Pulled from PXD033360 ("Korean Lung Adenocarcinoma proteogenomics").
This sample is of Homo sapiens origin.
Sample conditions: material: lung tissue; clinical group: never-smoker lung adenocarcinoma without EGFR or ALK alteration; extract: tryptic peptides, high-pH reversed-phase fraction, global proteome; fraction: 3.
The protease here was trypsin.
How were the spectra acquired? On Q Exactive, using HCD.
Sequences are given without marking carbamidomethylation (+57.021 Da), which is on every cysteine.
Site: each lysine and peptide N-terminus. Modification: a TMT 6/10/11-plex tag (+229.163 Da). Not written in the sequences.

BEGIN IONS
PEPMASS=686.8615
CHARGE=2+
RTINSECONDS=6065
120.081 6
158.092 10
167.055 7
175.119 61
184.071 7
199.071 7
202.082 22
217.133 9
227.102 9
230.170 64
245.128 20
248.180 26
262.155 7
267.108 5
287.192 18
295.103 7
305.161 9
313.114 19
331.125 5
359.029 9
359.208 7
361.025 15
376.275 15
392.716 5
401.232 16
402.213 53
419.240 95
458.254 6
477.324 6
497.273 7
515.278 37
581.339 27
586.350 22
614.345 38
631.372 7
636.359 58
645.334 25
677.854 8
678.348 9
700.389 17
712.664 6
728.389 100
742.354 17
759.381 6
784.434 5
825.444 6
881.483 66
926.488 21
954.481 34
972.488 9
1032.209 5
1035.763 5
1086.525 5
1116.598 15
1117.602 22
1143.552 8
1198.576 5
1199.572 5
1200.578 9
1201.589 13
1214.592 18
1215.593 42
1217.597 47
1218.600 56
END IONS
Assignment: GNGGVNPEPFR (99%)
Modifications: only the fixed ones
Formula: C57[13C]4H94N17[15N]O18
Intensity explained: 55%
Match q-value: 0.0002
Protein match: Microtubule-actin cross-linking factor 1, isoforms 1/2/3/4/5 (MACF1, Q9UPN3)
Residues: 3347-3357
Protein's organism: Homo sapiens
Precursor neutral mass: 1371.708 Da
Order not shown by the fragments: P9-F10
Peak annotations: y1 (175.119) | y3 (419.240) | y5 (645.334) | y6 (759.381) | y9 (972.488) | y10 (1086.525) | b1 (287.192) | b2 (401.232) | b3 (458.254) | b4 (515.278) | b5 (614.345) | b6 (728.389) | b7 (825.444) | b8 (954.481) | y1-NH3 (158.092) | y2-NH3 (305.161) | y3-NH3 (402.213) | y6-NH3 (742.354) | a5 (586.350) | a6 (700.389) | a8 (926.488) | precursor-H2O^2+ (677.854) | precursor-NH3^2+ (678.348) | int PF-CO (217.133) | int PE (227.102) | int PF (245.128) | immonium F (120.081) | whole tag (230.170)